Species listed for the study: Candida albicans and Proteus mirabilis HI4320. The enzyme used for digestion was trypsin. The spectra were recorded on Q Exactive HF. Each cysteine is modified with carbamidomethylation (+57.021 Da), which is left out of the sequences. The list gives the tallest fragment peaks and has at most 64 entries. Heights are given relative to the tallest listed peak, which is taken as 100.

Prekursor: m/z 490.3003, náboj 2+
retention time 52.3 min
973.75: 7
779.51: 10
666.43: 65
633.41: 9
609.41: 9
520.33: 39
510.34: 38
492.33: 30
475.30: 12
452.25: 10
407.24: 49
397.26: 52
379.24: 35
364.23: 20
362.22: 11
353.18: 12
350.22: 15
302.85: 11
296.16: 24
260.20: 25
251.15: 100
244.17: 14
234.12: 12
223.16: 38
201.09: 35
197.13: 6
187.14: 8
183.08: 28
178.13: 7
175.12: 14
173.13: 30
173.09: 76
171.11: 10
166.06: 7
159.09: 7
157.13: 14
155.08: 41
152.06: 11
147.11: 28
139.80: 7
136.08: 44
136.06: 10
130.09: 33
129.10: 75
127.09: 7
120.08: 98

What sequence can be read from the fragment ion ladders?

Converting the precursor at m/z 490.3003 (2+) to neutral mass gives 978.586 Da.

y series, read from the C-terminus, beginning at water plus a proton (19.018):
y1 147.11: +128.09 = K
y2 260.20: +113.09 = L/I
y3 397.26: +137.06 = H
y4 510.34: +113.08 = L/I
y5 609.41: +99.07 = V
y6 666.43: +57.02 = G
y7 779.51: +113.08 = L/I
The last y ion falls 200.08 short of MH+, which corresponds to a mass that would fit A + E

What the steps support is [200.08]LGVLHLK; they leave the rest open. Each L may be isoleucine.

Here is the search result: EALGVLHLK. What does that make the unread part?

The gap of 200.08 is EA, calculated 200.080.
The peptide's calculated mass is 978.586 Da.

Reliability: 99%
Annotated peaks: 173.09 -> a(2), 129.10 -> y(1)-18, 666.43 -> y(6), 397.26 -> y(3), 407.24 -> internal GVLH, 510.34 -> y(4), 201.09 -> b(2), 379.24 -> y(3)-18, 130.09 -> y(1)-17, 492.33 -> y(4)-18, 147.11 -> y(1), 183.08 -> b(2)-18, 260.20 -> y(2), 296.16 -> b(3)-18, 364.23 -> internal LHL, 350.22 -> internal VLH, 353.18 -> b(4)-18, 779.51 -> y(7), 452.25 -> b(5)-18, 609.41 -> y(5)